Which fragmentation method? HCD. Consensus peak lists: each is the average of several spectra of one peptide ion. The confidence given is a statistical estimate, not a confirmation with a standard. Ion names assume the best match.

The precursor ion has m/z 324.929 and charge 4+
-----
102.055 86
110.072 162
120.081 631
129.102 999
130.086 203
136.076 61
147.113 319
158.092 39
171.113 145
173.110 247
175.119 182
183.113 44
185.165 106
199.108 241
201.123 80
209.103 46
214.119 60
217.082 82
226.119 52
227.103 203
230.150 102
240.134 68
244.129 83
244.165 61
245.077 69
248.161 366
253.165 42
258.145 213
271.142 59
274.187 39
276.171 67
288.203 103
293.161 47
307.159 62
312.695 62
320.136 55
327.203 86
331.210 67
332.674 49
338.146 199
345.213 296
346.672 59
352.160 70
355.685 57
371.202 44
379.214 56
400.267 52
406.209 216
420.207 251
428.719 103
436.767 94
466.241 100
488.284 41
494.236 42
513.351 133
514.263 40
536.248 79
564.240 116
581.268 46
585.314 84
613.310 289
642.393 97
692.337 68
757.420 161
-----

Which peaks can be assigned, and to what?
{"y1 +K": 147.113, "y2 +T": 248.161, "y3 +P": 345.213, "y3^2": 173.110, "b2 +FK": 276.171, "b5 +EAH": 613.310, "b5^2": 307.159, "b6^2 +P": 355.685, "b7^2 +E": 420.207, "y1-H2O": 129.102, "y1-NH3": 130.086, "y2-H2O": 230.150, "y3-H2O": 327.203, "a5": 585.314, "int EAH-H2O": 320.136, "int EAH": 338.146, "int KEAH": 466.241, "imm. E": 102.055, "imm. H": 110.072, "imm. F": 120.081}

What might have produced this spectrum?
FKEAHPEIPTK
Est. probability: 99%

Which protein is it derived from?
Lipoyl synthase (lipA, P60716), residues 221 to 231.

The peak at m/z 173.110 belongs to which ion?
m/z 173.110 is labelled y3^2, which refers to the last 3 residues (PTK), charge 2+.

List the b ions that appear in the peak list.
b2, b5, b6 and b7.

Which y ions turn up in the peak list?
y1, y2 and y3.